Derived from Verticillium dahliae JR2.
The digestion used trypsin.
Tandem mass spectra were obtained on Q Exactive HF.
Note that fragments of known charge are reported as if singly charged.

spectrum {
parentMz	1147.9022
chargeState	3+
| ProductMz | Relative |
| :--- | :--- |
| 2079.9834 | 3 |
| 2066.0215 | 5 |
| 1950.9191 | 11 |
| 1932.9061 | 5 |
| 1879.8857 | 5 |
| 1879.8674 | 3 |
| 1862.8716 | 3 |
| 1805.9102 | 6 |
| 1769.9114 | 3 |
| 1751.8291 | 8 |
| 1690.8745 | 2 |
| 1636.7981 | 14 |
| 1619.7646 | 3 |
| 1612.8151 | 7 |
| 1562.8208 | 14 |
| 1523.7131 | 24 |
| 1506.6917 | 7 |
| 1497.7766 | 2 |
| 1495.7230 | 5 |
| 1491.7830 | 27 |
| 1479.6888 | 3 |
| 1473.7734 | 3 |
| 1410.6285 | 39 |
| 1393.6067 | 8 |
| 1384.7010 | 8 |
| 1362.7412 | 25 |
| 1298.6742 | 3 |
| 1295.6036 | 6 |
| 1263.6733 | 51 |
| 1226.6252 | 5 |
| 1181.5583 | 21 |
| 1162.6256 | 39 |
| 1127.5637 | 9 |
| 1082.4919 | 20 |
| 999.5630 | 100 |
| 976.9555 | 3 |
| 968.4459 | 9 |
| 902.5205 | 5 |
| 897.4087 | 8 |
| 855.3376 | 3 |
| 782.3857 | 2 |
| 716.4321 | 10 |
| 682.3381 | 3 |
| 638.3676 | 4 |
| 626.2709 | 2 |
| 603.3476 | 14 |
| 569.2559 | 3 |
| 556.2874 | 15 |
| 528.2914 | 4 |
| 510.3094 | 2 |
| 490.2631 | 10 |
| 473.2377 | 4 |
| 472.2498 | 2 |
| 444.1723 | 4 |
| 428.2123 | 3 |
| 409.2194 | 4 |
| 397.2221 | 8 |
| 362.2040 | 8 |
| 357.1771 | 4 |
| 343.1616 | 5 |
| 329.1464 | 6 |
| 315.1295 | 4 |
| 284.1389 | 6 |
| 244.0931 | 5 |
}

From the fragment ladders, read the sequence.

The neutral mass calculated from the precursor m/z 1147.9022 and charge 3+ is 3440.685 Da.

Stepping through the y ions from the C-terminus, beginning from water plus a proton (19.018):
y 362.2040: +343.1862 = a stretch of undetermined residues
y 490.2631: +128.0591 = Q
y 603.3476: +113.0845 = L/I
y 716.4321: +113.0845 = L/I
y 999.5630: +283.1309 = a gap that could be P + W
y 1162.6256: +163.0626 = Y
y 1263.6733: +101.0477 = T
y 1362.7412: +99.0679 = V
y 1491.7830: +129.0418 = E
y 1562.8208: +71.0378 = A
y 1690.8745: +128.0537 = Q
y 1805.9102: +115.0357 = D
Subtract the last y ion from the whole peptide (MH+): 1635.78 = a stretch of undetermined residues

The b series goes from the N-terminus, and its starting value is a proton (1.007):
b 409.2194: +408.2121 = a stretch of undetermined residues
b 556.2874: +147.0680 = F
b 782.3857: +226.0983 = a gap that could be E + P
b 897.4087: +115.0230 = D
b 968.4459: +71.0372 = A
b 1082.4919: +114.0460 = N
b 1181.5583: +99.0664 = V
b 1295.6036: +114.0453 = N
b 1410.6285: +115.0249 = D
b 1523.7131: +113.0846 = L/I
b 1636.7981: +113.0850 = L/I
b 1751.8291: +115.0310 = D
b 1879.8857: +128.0566 = Q
b 1950.9191: +71.0334 = A

Reading, N- to C-terminus: [408.2121 Da]F[226.0983 Da]DANVNDLLDQAEVTY[283.1309 Da]LLQ[343.1862 Da] (unresolved stretches are given as masses). Each L may be isoleucine.

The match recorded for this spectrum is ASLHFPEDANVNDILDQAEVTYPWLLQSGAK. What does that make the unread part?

Gap 408.2121 -> ASLH (408.212)
Gap 226.0983 -> PE (226.095)
Gap 283.1309 -> PW (283.132)
Gap 343.1862 -> SGAK (343.186)
The peptide's calculated mass is 3440.689 Da.

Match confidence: 99%
Peak identities: {"244.0931": "int DQ", "284.1389": "int PW", "315.1295": "int DQA", "329.1464": "int VND", "343.1616": "int NDI", "357.1771": "int LDQ", "362.2040": "y4", "397.2221": "int PWL", "409.2194": "b4", "428.2123": "int LDQA", "444.1723": "int DQAE", "472.2498": "y5-H2O", "473.2377": "y5-NH3", "490.2631": "y5", "510.3094": "int PWLL", "528.2914": "a5", "556.2874": "b5", "603.3476": "y6", "638.3676": "int PWLLQ", "716.4321": "y7", "782.3857": "b7", "897.4087": "b8", "968.4459": "b9", "999.5630": "y9", "1082.4919": "b10", "1162.6256": "y10", "1181.5583": "b11", "1263.6733": "y11", "1295.6036": "b12", "1362.7412": "y12", "1393.6067": "b13-NH3", "1410.6285": "b13", "1473.7734": "y13-H2O", "1491.7830": "y13", "1495.7230": "a14", "1506.6917": "b14-NH3", "1523.7131": "b14", "1562.8208": "y14", "1619.7646": "b15-NH3", "1636.7981": "b15", "1690.8745": "y15", "1751.8291": "b16", "1805.9102": "y16", "1862.8716": "b17-NH3", "1879.8857": "b17", "1932.9061": "b18-H2O", "1950.9191": "b18"}